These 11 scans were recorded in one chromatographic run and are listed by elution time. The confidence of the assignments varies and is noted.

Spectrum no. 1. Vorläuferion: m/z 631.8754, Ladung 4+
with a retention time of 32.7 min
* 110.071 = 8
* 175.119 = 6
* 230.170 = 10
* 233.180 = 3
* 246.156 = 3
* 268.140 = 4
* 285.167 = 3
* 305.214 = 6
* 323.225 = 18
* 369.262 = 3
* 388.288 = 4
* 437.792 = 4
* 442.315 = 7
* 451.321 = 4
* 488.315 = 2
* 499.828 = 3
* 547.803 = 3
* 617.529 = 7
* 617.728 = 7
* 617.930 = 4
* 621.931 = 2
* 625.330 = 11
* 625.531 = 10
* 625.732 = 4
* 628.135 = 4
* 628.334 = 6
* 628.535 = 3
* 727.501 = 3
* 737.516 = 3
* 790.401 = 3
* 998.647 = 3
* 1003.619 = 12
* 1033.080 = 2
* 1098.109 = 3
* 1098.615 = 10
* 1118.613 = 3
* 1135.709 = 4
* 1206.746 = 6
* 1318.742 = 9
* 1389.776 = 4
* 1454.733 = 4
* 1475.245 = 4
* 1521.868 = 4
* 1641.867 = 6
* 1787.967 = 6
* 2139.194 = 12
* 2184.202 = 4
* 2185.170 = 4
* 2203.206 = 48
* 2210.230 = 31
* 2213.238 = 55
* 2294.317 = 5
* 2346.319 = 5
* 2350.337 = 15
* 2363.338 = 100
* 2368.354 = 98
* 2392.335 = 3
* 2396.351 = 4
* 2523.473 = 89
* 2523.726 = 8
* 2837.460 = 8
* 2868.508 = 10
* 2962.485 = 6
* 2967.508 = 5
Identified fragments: 1003.619 [b(3)]; 1318.742 [b(5)]; 110.071 [imm(H)]; 442.315 [y(2)^2+]; 305.214 [cleaved tag]; 1206.746 [y(5)]; 1787.967 [y(9)]; 1641.867 [b(8)]; 437.792 [b(2)^2+]; 451.321 [y(1)]; 1521.868 [y(7)]; 1135.709 [y(4)]; 1389.776 [b(6)]; 499.828 [y(3)^2+]; 737.516 [b(1)]; 369.262 [b(1)^2+]; 998.647 [y(3)]
Peptide call: (+304.21)-K(+304.21)HEWEAHN(+0.98)K(+304.21)K(+304.21)
Probability: 90%
Organism: Rattus norvegicus | Neutral mass: 2523.472 Da

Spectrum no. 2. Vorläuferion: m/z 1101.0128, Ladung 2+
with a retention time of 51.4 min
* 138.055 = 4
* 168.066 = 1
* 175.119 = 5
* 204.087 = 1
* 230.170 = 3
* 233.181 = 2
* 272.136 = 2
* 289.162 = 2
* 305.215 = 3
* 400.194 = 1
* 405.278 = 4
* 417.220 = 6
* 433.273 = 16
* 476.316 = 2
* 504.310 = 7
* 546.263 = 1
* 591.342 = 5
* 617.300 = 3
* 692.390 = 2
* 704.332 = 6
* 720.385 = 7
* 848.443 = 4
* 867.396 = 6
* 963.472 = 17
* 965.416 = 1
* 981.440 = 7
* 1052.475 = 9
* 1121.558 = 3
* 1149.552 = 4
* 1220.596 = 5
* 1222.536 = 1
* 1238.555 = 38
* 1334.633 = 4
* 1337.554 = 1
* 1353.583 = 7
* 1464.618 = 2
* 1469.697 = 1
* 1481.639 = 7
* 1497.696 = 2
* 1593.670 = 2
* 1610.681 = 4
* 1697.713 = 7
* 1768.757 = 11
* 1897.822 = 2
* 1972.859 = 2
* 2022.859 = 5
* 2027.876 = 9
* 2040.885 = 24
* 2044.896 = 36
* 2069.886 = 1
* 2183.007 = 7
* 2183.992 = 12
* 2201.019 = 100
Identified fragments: 2201.019 [parent]; 1238.555 [y(10)]; 963.472 [b(6)]; 433.273 [b(1)]; 1768.757 [y(15)]; 1052.475 [y(9)]; 1697.713 [y(14)]; 981.440 [y(8)]; 1481.639 [y(12)]; 504.310 [b(2)]; 720.385 [b(4)]; 1353.583 [y(11)]; 704.332 [y(6)]; 867.396 [y(7)]; 417.220 [y(3)]; 1220.596 [b(8)]; 175.119 [y(1)]; 591.342 [b(3)]; 848.443 [b(5)]; 1610.681 [y(13)]; 1149.552 [b(7)]; 1334.633 [b(9)]; 405.278 [a(1)]; 617.300 [y(5)]; 305.215 [cleaved tag]; 1121.558 [a(7)]; 692.390 [a(4)]; 1464.618 [y(12)-17]; 1497.696 [b(10)]; 272.136 [y(2)-17]; 476.316 [a(2)]; 289.162 [y(2)]; 1593.670 [y(13)-17]; 400.194 [y(3)-17]; 546.263 [y(4)]; 1469.697 [a(10)]
Peptide call: (+304.21)-QASEQN(+0.98)WANYSAEQNR
Probability: 99%
Organism: Rattus norvegicus | Neutral mass: 2200.011 Da

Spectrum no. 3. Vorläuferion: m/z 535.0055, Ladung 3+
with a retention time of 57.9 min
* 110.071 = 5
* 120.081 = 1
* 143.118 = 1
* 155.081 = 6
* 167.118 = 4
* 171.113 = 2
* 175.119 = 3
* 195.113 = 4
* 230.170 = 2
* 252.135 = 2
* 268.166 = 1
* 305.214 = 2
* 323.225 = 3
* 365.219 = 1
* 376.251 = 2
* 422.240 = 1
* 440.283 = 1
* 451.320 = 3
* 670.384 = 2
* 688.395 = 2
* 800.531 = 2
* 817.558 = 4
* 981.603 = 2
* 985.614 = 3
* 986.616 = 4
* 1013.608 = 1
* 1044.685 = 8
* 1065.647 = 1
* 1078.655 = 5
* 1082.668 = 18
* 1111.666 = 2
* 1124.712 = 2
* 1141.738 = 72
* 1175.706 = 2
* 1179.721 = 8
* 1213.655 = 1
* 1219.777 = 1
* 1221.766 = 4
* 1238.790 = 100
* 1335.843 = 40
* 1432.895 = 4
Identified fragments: 1238.790 [y(9)]; 1141.738 [y(8)]; 1335.843 [y(10)]; 1044.685 [y(7)]; 155.081 [internal GP]; 817.558 [y(4)]; 167.118 [internal PP-28]; 1432.895 [y(11)]; 195.113 [internal PP]; 1221.766 [y(9)-17]; 175.119 [y(1)]; 305.214 [cleaved tag]; 800.531 [y(4)-17]; 171.113 [b(2)]; 1124.712 [y(8)-17]; 252.135 [internal GPP]; 365.219 [b(4)]; 422.240 [internal PPGGL]; 268.166 [b(3)]; 143.118 [a(2)]
Peptide call: LGPPPPGGLPIK(+304.21)R
Probability: 99%
Organism: Rattus norvegicus | Neutral mass: 1601.995 Da

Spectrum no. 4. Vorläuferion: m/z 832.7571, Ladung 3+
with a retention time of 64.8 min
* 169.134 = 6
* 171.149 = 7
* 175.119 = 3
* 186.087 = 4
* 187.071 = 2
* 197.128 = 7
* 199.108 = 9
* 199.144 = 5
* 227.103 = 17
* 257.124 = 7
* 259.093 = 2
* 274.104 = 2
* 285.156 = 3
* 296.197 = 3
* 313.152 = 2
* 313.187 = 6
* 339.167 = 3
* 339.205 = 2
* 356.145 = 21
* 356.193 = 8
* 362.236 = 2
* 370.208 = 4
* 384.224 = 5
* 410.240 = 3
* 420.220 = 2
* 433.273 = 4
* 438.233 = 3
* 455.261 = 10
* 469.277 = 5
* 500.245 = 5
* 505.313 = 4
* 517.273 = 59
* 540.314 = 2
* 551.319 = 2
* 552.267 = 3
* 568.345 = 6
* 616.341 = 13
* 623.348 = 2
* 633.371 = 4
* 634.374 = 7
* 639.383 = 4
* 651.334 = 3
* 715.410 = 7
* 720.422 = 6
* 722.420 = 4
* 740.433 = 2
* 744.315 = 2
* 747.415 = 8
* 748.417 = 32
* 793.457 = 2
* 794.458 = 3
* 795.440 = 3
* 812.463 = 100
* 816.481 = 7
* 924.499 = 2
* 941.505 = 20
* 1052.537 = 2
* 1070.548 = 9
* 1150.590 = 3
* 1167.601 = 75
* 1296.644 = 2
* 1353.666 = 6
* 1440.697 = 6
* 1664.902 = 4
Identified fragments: 812.463 [y(8)]; 1167.601 [y(11)]; 517.273 [y(5)]; 356.145 [internal EPE]; 941.505 [y(9)]; 227.103 [internal EP]; 616.341 [y(6)]; 455.261 [b(5)]; 1070.548 [y(10)]; 199.108 [internal EP-28]; 356.193 [internal VNAA]; 171.149 [a(2)]; 197.128 [internal PV]; 257.124 [internal NAA]; 715.410 [y(7)]; 1440.697 [y(14)]; 313.187 [b(3)]; 169.134 [internal PV-28]; 1353.666 [y(13)]; 568.345 [b(6)]; 384.224 [b(4)]; 500.245 [y(5)-17]; 199.144 [b(2)]; 370.208 [internal NAAI]; 722.420 [b(8)-18]; 639.383 [b(7)]; 186.087 [internal NA]; 175.119 [y(1)]; 651.334 [internal PEEPVV]; 285.156 [internal VNA]; 296.197 [internal PVV]; 794.458 [y(8)-18]; 552.267 [internal PEEPV]; 795.440 [y(8)-17]; 438.233 [b(5)-17]; 740.433 [b(8)]; 1296.644 [y(12)]; 551.319 [b(6)-17]; 1052.537 [y(10)-18]; 187.071 [internal GE]; 274.104 [internal SGE]; 793.457 [b(9)-18]; 420.220 [y(4)]; 259.093 [internal EE]
Peptide call: VVNAAIATASSASGEPEEPVVPSASR
Probability: 99%
Organism: Rattus norvegicus | Neutral mass: 2495.249 Da

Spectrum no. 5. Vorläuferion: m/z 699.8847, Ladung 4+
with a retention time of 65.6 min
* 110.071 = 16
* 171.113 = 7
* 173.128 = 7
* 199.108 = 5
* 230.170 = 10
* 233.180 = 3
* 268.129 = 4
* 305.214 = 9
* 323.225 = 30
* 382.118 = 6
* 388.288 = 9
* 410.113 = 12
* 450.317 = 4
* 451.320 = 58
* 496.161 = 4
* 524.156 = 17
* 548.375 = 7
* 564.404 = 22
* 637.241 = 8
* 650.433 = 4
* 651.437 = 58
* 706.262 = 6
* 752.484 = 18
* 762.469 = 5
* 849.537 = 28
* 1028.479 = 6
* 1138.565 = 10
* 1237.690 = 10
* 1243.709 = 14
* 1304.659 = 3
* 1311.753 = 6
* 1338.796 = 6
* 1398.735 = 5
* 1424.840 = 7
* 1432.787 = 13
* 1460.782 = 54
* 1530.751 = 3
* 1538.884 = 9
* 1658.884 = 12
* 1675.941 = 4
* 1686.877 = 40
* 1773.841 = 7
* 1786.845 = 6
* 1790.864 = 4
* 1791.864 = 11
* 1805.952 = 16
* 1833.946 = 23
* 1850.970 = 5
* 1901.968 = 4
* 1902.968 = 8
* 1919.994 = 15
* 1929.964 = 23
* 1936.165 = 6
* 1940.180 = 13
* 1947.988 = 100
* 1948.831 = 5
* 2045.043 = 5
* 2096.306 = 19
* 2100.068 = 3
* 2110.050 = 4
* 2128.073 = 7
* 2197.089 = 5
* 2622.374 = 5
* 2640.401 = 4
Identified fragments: 1947.988 [b(11)]; 651.437 [y(3)]; 451.320 [y(1)]; 1460.782 [b(7)]; 1686.877 [b(9)]; 849.537 [y(5)]; 1929.964 [b(11)-18]; 1833.946 [b(10)]; 564.404 [y(2)]; 752.484 [y(4)]; 110.071 [imm(H)]; 1805.952 [a(10)]; 1919.994 [a(11)]; 1432.787 [a(7)]; 1658.884 [a(9)]; 305.214 [cleaved tag]; 171.113 [internal PT-28]; 2128.073 [b(13)-18]; 1028.479 [b(6)]; 2045.043 [b(12)]; 199.108 [internal PT]
Peptide call: (+304.21)-C(+57.02)EHN(-17.03)LSK(+304.21)PEFNPTSIK(+304.21)
Probability: 65%
Runners-up: something else, 35%
Neutral mass: 2795.510 Da

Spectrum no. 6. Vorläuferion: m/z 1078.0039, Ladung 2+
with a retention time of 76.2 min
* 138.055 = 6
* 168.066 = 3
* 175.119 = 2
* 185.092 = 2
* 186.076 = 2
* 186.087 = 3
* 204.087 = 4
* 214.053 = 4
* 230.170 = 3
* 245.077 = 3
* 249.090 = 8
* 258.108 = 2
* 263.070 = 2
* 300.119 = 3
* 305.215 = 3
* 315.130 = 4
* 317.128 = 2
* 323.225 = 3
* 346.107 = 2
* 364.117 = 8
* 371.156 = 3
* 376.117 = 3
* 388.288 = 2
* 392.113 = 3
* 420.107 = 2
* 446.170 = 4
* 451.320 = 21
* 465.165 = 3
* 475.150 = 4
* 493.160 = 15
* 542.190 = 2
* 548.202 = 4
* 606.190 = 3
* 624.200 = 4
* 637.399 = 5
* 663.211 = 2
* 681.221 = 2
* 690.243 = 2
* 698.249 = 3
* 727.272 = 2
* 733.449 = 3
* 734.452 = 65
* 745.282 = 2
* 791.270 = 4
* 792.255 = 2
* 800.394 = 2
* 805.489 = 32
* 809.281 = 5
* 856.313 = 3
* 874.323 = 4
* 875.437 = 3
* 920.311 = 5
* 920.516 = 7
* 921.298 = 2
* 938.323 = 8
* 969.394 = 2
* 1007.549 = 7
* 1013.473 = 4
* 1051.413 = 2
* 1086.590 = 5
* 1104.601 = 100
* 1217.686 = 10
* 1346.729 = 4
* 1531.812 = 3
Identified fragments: 1104.601 [y(7)]; 734.452 [y(3)]; 805.489 [y(4)]; 451.320 [y(1)]; 493.160 [b(4)]; 1217.686 [y(8)]; 938.323 [b(8)]; 249.090 [b(2)]; 364.117 [b(3)]; 920.516 [y(5)]; 1007.549 [y(6)]; 1086.590 [y(7)-18]; 809.281 [b(7)]; 637.399 [y(2)]; 920.311 [b(8)-18]; 624.200 [b(5)]; 475.150 [b(4)-18]; 874.323 [b(8)-64]; 1346.729 [y(9)]; 791.270 [b(7)-18]; 315.130 [internal GQE]; 446.170 [internal EMGQ]; 392.113 [internal M(+15.99)DE]; 606.190 [b(5)-18]; 465.165 [a(4)]; 300.119 [b(3)-64]; 245.077 [internal DE]; 1531.812 [y(11)]; 305.215 [cleaved tag]; 371.156 [internal PSDA]; 186.087 [internal GQ]; 376.117 [internal DEM]; 263.070 [internal M(+15.99)D]; 663.211 [b(6)-18]; 317.128 [internal MGQ]; 346.107 [b(3)-18]; 792.255 [b(7)-17]; 921.298 [b(8)-17]; 185.092 [b(2)-64]; 258.108 [internal QE]; 745.282 [b(7)-64]; 681.221 [b(6)]; 1051.413 [b(9)]
Peptide call: TM(+15.99)DEMGQEIPSDAPWK(+304.21)
Probability: 99%
Organism: Rattus norvegicus | Neutral mass: 2153.993 Da

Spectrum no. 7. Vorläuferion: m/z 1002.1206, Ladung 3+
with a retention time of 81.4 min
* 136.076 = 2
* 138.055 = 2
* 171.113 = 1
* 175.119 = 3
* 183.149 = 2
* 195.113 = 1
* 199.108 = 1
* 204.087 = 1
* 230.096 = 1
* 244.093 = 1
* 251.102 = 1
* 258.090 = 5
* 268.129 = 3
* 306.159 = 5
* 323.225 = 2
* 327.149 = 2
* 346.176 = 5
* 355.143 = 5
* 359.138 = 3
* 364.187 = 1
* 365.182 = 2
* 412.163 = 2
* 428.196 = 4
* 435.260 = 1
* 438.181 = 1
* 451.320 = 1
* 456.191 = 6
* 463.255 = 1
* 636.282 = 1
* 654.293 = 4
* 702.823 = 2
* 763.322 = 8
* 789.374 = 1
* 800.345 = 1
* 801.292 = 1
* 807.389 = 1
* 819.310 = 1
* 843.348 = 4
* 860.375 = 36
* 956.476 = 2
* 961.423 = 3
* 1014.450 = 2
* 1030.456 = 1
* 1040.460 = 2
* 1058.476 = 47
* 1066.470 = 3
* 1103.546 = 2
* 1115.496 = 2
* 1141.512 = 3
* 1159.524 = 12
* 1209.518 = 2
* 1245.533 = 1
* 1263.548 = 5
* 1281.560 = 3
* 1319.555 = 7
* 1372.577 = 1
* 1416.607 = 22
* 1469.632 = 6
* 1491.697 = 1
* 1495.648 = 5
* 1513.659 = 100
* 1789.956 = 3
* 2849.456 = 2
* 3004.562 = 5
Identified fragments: 1513.659 [y(13)]; 1058.476 [y(9)]; 860.375 [y(7)]; 1416.607 [y(12)]; 1159.524 [y(10)]; 763.322 [y(6)]; 1319.555 [y(11)]; 456.191 [internal PPC(+57.02)T]; 306.159 [y(2)]; 355.143 [internal PPC(+57.02)]; 1495.648 [y(13)-18]; 258.090 [internal PC(+57.02)]; 1263.548 [b(12)-18]; 346.176 [b(3)-18]; 654.293 [internal PPC(+57.02)TPT]; 843.348 [y(7)-17]; 359.138 [internal PC(+57.02)T]; 1281.560 [b(12)]; 961.423 [y(8)]; 175.119 [y(1)]; 1141.512 [y(10)-18]; 1066.470 [b(10)]; 1040.460 [y(9)-18]; 136.076 [imm(Y)]; 463.255 [b(4)]; 807.389 [b(7)]; 251.102 [b(2)]; 230.096 [internal PC(+57.02)-28]; 195.113 [internal PP]; 364.187 [b(3)]; 171.113 [internal TP-28]; 1491.697 [b(14)]; 435.260 [a(4)]; 199.108 [internal TP]; 789.374 [b(7)-18]; 244.093 [internal DQ]
Peptide call: YSLVDQTSGDQSPLPPC(+57.02)TPTPPC(+57.02)AEMR
Probability: 99%
Organism: Rattus norvegicus | Neutral mass: 3003.340 Da

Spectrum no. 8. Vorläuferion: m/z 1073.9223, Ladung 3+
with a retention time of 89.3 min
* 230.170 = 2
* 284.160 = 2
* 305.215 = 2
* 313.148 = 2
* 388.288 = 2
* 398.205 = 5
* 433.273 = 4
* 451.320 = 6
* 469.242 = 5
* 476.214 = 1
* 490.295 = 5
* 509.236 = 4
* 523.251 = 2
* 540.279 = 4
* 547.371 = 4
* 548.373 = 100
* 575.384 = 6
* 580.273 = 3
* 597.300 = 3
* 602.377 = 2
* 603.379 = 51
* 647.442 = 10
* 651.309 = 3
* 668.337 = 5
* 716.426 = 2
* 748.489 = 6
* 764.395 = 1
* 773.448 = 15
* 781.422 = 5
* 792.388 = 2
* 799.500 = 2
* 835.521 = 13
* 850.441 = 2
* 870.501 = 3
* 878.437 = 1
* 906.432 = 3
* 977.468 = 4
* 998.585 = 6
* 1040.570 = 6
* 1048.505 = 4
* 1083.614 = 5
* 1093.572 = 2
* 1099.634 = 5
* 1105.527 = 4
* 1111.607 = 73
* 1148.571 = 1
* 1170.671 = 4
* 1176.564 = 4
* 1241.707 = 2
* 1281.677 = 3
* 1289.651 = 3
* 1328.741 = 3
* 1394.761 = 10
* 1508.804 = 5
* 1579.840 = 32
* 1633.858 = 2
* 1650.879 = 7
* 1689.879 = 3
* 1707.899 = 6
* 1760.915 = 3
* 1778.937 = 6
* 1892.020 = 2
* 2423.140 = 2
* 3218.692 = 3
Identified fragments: 548.373 [y(2)]; 1111.607 [b(9)]; 603.379 [b(3)]; 1579.840 [b(14)]; 773.448 [b(5)]; 835.521 [y(5)]; 647.442 [y(3)]; 1394.761 [b(12)]; 1650.879 [b(15)]; 748.489 [y(4)]; 575.384 [a(3)]; 1707.899 [b(16)]; 451.320 [y(1)]; 998.585 [y(6)]; 1040.570 [b(8)]; 1778.937 [b(17)]; 469.242 [internal P(+15.99)GLNA]; 1508.804 [b(13)]; 1099.634 [y(7)]; 398.205 [internal P(+15.99)GLN]; 490.295 [b(2)]; 1083.614 [a(9)]; 540.279 [internal P(+15.99)GLNAA]; 433.273 [b(1)]; 1170.671 [y(8)]; 509.236 [internal P(+15.99)GPP(+15.99)GA]; 1281.677 [b(11)]; 1689.879 [b(16)-18]; 1328.741 [y(10)]; 870.501 [b(6)]; 1760.915 [b(17)-18]; 305.215 [cleaved tag]; 1892.020 [b(18)]; 1633.858 [b(15)-17]; 284.160 [internal GLP(+15.99)]; 716.426 [b(4)]; 1241.707 [y(9)]
Peptide call: (+304.21)-QGLP(+15.99)GPP(+15.99)GAP(+15.99)GLNAAGAISAATYSTVPK(+304.21)
Probability: 75%
Runners-up: something else, 25%
Neutral mass: 3218.745 Da

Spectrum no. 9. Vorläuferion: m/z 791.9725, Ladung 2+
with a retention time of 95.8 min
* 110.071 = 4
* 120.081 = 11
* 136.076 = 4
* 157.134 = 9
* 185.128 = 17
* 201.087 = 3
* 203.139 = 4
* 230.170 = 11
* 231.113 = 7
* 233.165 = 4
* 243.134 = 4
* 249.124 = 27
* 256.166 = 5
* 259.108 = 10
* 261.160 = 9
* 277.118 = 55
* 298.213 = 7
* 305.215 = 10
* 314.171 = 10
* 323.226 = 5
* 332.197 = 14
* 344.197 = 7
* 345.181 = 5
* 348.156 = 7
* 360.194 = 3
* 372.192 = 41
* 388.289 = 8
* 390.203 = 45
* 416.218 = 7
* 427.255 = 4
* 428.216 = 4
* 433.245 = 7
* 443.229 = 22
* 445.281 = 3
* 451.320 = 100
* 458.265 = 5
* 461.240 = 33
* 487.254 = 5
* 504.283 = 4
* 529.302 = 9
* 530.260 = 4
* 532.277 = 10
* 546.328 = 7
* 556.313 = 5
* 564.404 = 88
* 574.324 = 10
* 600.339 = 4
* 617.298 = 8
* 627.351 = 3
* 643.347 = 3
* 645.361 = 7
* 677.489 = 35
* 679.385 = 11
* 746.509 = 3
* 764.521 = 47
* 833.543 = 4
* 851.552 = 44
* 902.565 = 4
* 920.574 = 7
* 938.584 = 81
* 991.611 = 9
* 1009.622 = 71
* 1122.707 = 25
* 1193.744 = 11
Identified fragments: 451.320 [y(1)]; 564.404 [y(2)]; 938.584 [y(6)]; 1009.622 [y(7)]; 277.118 [b(2)]; 764.521 [y(4)]; 390.203 [b(3)]; 851.552 [y(5)]; 372.192 [b(3)-18]; 677.489 [y(3)]; 461.240 [b(4)]; 249.124 [a(2)]; 1122.707 [y(8)]; 443.229 [b(4)-18]; 185.128 [internal LA]; 332.197 [internal FLA]; 1193.744 [y(9)]; 120.081 [imm(F)]; 259.108 [b(2)-18]; 574.324 [b(5)]; 305.215 [cleaved tag]; 157.134 [internal LA-28]; 261.160 [internal FL]; 991.611 [y(7)-18]; 645.361 [b(6)]; 298.213 [internal LAL]; 920.574 [y(6)-18]; 433.245 [a(4)]; 546.328 [a(5)]; 556.313 [b(5)-18]; 256.166 [internal ALA]; 233.165 [internal FL-28]; 833.543 [y(5)-18]; 627.351 [b(6)-18]; 445.281 [internal FLAL]; 746.509 [y(4)-18]
Peptide call: EFLALASSSLLK(+304.21)
Probability: 99%
Organism: Rattus norvegicus | Neutral mass: 1581.930 Da

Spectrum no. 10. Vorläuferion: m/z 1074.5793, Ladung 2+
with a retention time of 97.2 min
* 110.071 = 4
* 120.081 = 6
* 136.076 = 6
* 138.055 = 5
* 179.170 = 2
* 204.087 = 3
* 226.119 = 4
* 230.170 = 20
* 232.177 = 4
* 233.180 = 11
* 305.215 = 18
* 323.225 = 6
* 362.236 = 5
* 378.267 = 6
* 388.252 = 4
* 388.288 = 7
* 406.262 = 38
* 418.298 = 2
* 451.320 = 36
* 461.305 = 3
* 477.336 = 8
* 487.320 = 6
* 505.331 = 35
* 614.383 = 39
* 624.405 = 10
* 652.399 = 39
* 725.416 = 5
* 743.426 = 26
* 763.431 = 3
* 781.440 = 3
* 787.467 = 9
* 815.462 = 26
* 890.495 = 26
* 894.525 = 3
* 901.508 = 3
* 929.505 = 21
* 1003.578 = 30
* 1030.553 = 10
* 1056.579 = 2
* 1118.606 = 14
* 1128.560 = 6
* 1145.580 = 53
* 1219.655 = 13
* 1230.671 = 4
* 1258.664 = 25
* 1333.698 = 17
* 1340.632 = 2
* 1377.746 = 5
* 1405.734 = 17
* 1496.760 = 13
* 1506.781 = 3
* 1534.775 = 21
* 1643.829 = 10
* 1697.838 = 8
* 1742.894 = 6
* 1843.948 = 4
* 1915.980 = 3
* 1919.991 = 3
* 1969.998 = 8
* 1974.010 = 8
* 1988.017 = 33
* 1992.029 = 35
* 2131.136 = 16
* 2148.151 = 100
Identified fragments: 2148.151 [parent]; 1145.580 [b(7)]; 614.383 [y(2)]; 652.399 [b(3)]; 406.262 [b(1)]; 451.320 [y(1)]; 505.331 [b(2)]; 1003.578 [y(5)]; 815.462 [b(4)]; 743.426 [y(3)]; 890.495 [y(4)]; 1258.664 [b(8)]; 1534.775 [b(10)]; 929.505 [b(5)]; 305.215 [cleaved tag]; 1405.734 [b(9)]; 1333.698 [y(8)]; 1118.606 [y(6)]; 1219.655 [y(7)]; 1496.760 [y(9)]; 1030.553 [b(6)]; 1643.829 [y(10)]; 624.405 [a(3)]; 787.467 [a(4)]; 477.336 [a(2)]; 1697.838 [b(11)]; 487.320 [b(2)-18]; 136.076 [imm(Y)]; 1128.560 [b(7)-17]; 120.081 [imm(F)]; 378.267 [a(1)]; 1742.894 [y(11)]; 725.416 [y(3)-18]; 1377.746 [a(9)]; 1230.671 [a(8)]; 901.508 [a(5)]; 1506.781 [a(10)]
Peptide call: (+304.21)-TVFYNTDLFEYK(+304.21)
Probability: 99%
Organism: Rattus norvegicus | Neutral mass: 2147.144 Da | Termini: one end was not made by the enzyme

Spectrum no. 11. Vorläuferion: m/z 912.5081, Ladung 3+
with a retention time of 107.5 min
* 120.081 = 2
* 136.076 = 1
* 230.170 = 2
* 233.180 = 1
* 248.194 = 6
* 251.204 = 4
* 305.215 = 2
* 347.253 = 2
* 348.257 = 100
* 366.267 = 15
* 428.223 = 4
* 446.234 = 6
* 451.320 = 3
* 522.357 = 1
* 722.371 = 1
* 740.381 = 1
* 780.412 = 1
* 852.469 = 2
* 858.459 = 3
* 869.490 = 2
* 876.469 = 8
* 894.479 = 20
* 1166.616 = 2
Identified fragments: 451.320 [y(1)]; 1166.616 [y(8)]; 120.081 [imm(F)]; 852.469 [y(5)-18]; 305.215 [cleaved tag]; 780.412 [b(8)-17]; 522.357 [y(2)]
Peptide call: IQGSGILQLFANLLTPQASC(+57.02)TAK(+304.21)
Probability: 60%
Runners-up: something else, 40%
Neutral mass: 2734.502 Da

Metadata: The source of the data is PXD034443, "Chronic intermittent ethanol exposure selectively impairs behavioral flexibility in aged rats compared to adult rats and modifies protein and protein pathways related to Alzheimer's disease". The sample analysed here came from Rattus norvegicus. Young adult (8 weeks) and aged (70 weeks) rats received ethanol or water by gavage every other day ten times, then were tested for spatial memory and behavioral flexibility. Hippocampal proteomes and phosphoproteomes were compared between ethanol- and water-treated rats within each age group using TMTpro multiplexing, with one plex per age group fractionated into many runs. The proteins had been digested by trypsin. Acquisition instrument: Q Exactive HF.